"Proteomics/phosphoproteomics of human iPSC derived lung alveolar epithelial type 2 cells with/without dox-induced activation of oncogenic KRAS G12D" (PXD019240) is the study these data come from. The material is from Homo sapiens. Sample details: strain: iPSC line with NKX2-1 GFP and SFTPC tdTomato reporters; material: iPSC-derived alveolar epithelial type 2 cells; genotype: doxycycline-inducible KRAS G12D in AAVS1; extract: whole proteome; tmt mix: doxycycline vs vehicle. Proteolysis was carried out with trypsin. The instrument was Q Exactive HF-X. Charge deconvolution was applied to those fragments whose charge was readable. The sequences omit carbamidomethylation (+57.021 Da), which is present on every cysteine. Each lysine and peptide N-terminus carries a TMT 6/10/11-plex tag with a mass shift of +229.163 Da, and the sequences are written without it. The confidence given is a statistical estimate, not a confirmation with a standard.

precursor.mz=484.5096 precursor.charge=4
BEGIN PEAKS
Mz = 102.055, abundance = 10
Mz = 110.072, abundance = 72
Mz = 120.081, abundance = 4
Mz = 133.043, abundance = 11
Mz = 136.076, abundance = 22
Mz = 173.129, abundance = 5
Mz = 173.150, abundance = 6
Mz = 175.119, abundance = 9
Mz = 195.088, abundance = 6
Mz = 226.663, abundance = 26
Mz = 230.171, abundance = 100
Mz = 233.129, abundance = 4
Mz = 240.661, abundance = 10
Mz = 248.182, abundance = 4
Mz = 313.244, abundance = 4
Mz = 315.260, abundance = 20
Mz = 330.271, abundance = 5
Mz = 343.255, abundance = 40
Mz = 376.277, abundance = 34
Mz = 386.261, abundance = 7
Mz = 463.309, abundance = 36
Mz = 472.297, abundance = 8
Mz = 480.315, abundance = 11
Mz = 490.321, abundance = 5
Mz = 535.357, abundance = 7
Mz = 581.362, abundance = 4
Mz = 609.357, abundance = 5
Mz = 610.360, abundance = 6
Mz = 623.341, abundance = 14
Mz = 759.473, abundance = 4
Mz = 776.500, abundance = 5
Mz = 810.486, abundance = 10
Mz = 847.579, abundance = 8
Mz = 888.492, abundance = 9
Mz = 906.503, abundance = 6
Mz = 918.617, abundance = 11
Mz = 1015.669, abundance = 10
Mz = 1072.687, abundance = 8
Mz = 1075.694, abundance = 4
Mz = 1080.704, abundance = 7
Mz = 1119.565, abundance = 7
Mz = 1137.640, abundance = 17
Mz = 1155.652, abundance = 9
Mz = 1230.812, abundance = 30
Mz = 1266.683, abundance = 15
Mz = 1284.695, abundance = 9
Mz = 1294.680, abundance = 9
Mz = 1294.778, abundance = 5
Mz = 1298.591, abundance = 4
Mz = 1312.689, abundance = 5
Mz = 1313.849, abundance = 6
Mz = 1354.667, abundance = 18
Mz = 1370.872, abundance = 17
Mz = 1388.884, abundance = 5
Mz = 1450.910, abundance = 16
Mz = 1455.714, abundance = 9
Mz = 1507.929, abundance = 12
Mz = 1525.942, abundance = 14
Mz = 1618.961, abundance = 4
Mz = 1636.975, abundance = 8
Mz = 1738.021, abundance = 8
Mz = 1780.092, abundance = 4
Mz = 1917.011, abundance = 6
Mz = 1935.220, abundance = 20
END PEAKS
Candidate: IHTGERPYECSK (toss-up); else LHTGERPYECSK (toss-up)
Assigned peaks for the first candidate:
* 102.055 = immonium E
* 110.072 = immonium H
* 133.043 = immonium C(cam)
* 136.076 = immonium Y
* 230.171 = intact tag
* 240.661 = b2++
* 315.260 = a1
* 343.255 = b1
* 376.277 = y1
* 463.309 = y2
* 480.315 = b2
* 581.362 = b3
* 623.341 = y3
* 906.503 = b6-NH3
* 1284.695 = a9
* 1294.680 = b9-H2O
* 1312.689 = b9
* 1354.667 = y9
* 1455.714 = y10